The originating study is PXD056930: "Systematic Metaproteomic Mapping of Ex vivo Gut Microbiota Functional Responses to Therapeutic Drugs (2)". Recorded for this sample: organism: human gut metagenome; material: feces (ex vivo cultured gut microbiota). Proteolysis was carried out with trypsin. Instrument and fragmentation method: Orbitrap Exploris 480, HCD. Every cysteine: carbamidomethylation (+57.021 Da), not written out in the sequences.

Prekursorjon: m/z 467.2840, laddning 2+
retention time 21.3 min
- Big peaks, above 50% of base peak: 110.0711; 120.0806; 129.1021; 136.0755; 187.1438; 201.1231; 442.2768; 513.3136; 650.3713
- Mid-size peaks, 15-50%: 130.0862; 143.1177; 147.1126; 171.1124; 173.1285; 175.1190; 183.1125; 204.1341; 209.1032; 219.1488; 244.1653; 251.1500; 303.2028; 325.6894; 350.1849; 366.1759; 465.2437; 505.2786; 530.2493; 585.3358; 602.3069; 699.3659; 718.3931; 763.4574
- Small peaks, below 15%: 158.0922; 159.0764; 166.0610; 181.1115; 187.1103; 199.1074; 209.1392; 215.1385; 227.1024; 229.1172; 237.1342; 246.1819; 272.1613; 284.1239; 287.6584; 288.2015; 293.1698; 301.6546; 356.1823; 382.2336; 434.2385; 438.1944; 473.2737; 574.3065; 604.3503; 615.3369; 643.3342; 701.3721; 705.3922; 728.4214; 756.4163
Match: GIIHAPIGR (prob. 99%)
Monoisotopic mass: 932.5556 Da
Share of listed intensity explained: 31%
Cleavages seen: 5 of 8
Neutral mass: 932.553 Da
Specificity: one end was not made by the enzyme
Residues whose order the peaks leave open: G1-I2, P6-G8
Fragment assignments: 110.0711 = immonium H | 143.1177 = a2 | 158.0922 = y1-NH3 | 171.1124 = b2 | 175.1190 = y1 | 325.6894 = y6²⁺ | 382.2336 = y7²⁺ | 442.2768 = y4 | 513.3136 = y5 | 650.3713 = y6 | 763.4574 = y7